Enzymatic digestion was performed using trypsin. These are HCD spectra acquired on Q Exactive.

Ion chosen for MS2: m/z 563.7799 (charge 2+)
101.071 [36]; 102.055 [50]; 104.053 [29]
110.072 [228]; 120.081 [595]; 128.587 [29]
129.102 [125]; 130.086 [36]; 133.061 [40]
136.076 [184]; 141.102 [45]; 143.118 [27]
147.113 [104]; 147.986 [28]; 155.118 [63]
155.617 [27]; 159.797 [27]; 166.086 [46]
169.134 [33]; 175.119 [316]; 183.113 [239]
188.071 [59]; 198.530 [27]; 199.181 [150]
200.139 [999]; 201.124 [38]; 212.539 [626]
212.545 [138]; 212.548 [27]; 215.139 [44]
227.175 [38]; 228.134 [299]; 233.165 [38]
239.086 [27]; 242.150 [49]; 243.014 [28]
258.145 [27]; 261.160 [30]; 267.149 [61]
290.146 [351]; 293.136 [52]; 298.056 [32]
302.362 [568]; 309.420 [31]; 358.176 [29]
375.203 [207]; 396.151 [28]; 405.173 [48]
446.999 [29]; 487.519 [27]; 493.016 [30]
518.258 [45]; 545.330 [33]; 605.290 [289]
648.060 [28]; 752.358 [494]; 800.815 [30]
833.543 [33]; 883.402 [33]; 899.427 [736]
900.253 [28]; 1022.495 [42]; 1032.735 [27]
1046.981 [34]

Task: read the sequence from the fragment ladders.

The 2+ precursor ion, m/z 563.7799, has neutral mass 1125.545 Da.

Start at 19.018 (water plus a proton) and follow the y series from the C-terminus:
y1 175.119: +156.101 = R
y2 290.146: +115.027 = D
y3 405.173: +115.027 = D
y4 518.258: +113.085 = L/I
y5 605.290: +87.032 = S
y6 752.358: +147.068 = F
y7 899.427: +147.069 = F
Intact peptide (MH+) less the final y ion: 227.13 = a mass that would fit A + R, or L/I + N, or Q + V

The b-ion series, read from the N-terminus, with a start of 1.007 (one proton):
b2 228.134: +227.127 = a mass that would fit A + R, or L/I + N, or Q + V
b3 375.203: +147.069 = F

Combined: [227.127]FFSLDDR. These steps give only the mass of each gap. L stands for leucine or isoleucine, which have the same mass.

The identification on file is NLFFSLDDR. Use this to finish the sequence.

227.127 = NL (calculated 227.127)
The peptide's calculated mass is 1125.545 Da.

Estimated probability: 0.99
Peak annotations: imm F (120.081), y1 (175.119), SL-H2O internal (183.113), a2 (200.139), SL internal (201.124), b2 (228.134), LF-CO internal (233.165), LF internal (261.160), y2 (290.146), b3-NH3 (358.176), b3 (375.203), y3 (405.173), y4 (518.258), y5 (605.290), y6 (752.358), y7 (899.427)